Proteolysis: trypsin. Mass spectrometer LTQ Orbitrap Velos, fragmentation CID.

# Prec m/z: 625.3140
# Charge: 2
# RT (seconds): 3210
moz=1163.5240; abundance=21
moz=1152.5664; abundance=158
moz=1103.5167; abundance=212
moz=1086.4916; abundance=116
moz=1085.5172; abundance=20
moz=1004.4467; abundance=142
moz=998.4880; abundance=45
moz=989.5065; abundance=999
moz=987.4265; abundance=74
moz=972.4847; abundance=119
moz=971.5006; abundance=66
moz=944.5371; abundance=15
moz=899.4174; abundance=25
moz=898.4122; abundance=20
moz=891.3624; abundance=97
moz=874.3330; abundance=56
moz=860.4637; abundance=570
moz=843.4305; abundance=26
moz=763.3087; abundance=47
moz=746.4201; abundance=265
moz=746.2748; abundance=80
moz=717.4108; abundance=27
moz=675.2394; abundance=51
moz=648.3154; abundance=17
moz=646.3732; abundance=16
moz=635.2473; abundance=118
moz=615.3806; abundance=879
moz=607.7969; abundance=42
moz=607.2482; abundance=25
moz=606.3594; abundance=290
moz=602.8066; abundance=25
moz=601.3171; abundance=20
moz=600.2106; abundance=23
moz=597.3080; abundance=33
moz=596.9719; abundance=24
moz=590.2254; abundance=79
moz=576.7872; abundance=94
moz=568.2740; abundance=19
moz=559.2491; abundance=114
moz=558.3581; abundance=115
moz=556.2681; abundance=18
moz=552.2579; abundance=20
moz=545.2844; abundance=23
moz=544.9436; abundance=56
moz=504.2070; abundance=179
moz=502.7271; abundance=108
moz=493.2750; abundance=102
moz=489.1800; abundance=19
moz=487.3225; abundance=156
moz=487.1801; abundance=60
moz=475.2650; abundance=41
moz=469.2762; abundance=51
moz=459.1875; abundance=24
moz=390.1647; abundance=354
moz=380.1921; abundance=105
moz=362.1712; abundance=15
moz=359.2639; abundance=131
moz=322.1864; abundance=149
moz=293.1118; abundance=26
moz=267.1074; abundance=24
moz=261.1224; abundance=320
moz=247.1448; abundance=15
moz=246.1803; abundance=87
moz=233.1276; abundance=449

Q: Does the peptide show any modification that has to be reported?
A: No modification to report.

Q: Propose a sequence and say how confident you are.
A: PYENMGAQLVK [very strong]

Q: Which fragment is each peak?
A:
* 246.1803 = y2
* 359.2639 = y3
* 487.3225 = y4
* 558.3581 = y5
* 615.3806 = y6
* 746.4201 = y7
* 860.4637 = y8
* 989.5065 = y9
* 1152.5664 = y10
* 576.7872 = y10++
* 261.1224 = b2
* 390.1647 = b3
* 504.2070 = b4
* 635.2473 = b5
* 763.3087 = b7
* 891.3624 = b8
* 1004.4467 = b9
* 1103.5167 = b10
* 843.4305 = y8-NH3
* 971.5006 = y9-H2O
* 972.4847 = y9-NH3
* 568.2740 = y10-NH3++
* 487.1801 = b4-NH3
* 675.2394 = b6-NH3
* 746.2748 = b7-NH3
* 874.3330 = b8-NH3
* 987.4265 = b9-NH3
* 1086.4916 = b10-NH3
* 233.1276 = a2
* 362.1712 = a3
* 607.2482 = a5
* 293.1118 = internal YE

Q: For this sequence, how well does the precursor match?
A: The expected m/z is 625.3159, making the error -3.0 ppm.

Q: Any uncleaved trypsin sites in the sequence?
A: There are none.